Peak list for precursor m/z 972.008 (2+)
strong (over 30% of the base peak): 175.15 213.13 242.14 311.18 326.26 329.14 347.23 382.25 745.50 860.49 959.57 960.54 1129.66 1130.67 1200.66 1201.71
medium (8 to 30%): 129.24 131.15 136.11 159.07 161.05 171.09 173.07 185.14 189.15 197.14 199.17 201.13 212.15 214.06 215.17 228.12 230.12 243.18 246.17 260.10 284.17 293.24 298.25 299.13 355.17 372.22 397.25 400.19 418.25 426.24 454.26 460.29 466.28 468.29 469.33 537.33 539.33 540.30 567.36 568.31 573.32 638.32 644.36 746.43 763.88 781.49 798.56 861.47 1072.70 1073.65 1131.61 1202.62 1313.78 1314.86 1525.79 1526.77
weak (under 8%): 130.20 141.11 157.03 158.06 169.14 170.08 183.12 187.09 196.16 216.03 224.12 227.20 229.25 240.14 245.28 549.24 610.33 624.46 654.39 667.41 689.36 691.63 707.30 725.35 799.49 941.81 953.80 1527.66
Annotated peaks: 161.05 a2, 171.09 b2-H2O, 175.15 y1, 189.15 b2, 242.14 b3-H2O, 260.10 b3, 329.14 b4-H2O, 347.23 y3 or b4, 400.19 b5-H2O, 418.25 b5, 460.29 y4, 573.32 y5, 644.36 y6, 725.35 b8-H2O, 745.50 y7, 746.43 y7 iso1, 860.49 y8, 861.47 y8 iso1, 959.57 y9, 960.54 y9 iso1, 1072.70 y10, 1073.65 y10 iso1, 1129.66 y11, 1130.67 y11 iso1, 1200.66 y12, 1201.71 y12 iso1, 1313.78 y13, 1314.86 y13 iso1, 1525.79 y15, 1526.77 y15 iso1
Candidate: TSASAPDIAGLVDTAILGDR
Posterior probability: 99%
Mods: none
Share of listed intensity explained: 52%
Source protein: Aminotransferase class IV (dat, I7GEU9)
Location: 270-289
Taxon: Mycolicibacterium smegmatis
Precursor neutral mass: 1942.001 Da
Order taken from the database: T1-S2, S4-A5, P6-D7, L17-D19

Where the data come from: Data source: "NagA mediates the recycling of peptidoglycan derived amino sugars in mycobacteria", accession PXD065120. Sampled organism(s): Mycolicibacterium smegmatis. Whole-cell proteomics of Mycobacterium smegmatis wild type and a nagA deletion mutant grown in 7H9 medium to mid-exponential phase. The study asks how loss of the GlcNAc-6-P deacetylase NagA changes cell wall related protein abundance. Protease for the digest: trypsin. Instrument for these spectra: Orbitrap Fusion. Fragment tolerance: 0.5 m/z.